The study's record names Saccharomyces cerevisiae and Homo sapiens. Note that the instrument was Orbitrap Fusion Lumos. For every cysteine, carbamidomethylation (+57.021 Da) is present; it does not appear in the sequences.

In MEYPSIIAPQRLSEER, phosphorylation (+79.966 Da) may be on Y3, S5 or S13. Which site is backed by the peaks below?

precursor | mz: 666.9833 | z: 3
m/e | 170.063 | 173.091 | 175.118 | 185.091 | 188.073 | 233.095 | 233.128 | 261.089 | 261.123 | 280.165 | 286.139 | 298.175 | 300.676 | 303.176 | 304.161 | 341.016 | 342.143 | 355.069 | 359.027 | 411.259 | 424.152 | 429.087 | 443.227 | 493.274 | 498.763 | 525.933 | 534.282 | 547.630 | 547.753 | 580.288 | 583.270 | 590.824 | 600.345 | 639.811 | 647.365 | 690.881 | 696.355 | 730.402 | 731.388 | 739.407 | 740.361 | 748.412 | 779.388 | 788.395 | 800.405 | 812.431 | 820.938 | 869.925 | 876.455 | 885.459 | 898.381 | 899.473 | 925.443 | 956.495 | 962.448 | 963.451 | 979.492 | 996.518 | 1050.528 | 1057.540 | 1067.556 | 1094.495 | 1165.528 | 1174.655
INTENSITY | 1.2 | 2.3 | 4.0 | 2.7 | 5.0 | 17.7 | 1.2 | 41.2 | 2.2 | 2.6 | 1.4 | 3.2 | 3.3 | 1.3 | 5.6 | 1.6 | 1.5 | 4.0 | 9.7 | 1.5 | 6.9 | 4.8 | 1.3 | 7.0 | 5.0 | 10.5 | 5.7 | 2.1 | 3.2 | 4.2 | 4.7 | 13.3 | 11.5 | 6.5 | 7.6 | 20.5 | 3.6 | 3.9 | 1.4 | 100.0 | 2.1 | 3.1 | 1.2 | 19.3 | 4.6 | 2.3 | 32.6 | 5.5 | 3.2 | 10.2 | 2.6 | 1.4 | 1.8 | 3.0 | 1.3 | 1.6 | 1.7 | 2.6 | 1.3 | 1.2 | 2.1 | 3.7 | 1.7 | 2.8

S13 is the modified position, so the peptide reads MEYPSIIAPQRLS[Phospho]EER. Supporting ion data: y9^2+ at 583.270, y10^2+ at 639.811 and y8 at 1094.495. Fit: S13, not S5. The signal assigned to b3 at 424.152, y10^2+ at 639.811 and y13^2+ at 788.395 is compatible with S13 and not with Y3.

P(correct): 0.99
Peaks accounted for: y1 175.118, y2 304.161, y8 1094.495, y8^2+ 547.753, y9 1165.528, y9^2+ 583.270, y10^2+ 639.811, y11^2+ 696.355, y13^2+ 788.395, y13^3+ 525.933, y14^2+ 869.925, y14^3+ 580.288, b2 261.089, b3 424.152, y7-98 899.473, y8-98 996.518, y8-98^2+ 498.763, y9-98 1067.556, y9-98^2+ 534.282, y10-98^2+ 590.824, y11-98^2+ 647.365, y12-98^2+ 690.881, y13-98^2+ 739.407, y13-18^2+ 779.388, y14-98^2+ 820.938, y15-98^2+ 885.459, y15-18^2+ 925.443, a2 233.095, internal-PS 185.091, internal-YP-28 233.128, internal-YP 261.123, internal-PSI-18 280.165, internal-PSI 298.175, internal-PSII 411.259